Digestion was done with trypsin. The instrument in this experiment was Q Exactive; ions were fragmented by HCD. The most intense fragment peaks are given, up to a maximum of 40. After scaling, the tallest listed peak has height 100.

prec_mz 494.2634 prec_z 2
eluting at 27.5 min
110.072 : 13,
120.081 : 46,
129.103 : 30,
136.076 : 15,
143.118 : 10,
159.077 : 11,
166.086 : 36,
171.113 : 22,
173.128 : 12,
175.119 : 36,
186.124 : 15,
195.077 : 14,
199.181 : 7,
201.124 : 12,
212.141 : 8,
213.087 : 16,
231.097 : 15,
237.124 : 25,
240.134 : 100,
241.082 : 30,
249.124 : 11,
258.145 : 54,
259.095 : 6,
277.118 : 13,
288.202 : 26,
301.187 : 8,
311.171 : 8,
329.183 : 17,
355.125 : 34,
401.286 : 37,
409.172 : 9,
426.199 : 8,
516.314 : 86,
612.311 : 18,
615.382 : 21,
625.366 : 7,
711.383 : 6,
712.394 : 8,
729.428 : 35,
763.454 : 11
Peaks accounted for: 175.119 y1 | 231.097 a2 | 241.082 b2-H2O | 259.095 b2 | 288.202 y2 | 355.125 b3-H2O | 401.286 y3 | 516.314 y4 | 615.382 y5 | 712.394 y6-NH3 | 729.428 y6
Proposed peptide: EENVDILR
Probability: 0.99
Chemical formula: C41H70N12O16
Precursor mass error: +9.1 ppm
Explained intensity: 37%
Bond coverage: 6 of 7
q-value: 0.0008
Observed mass: 986.512 Da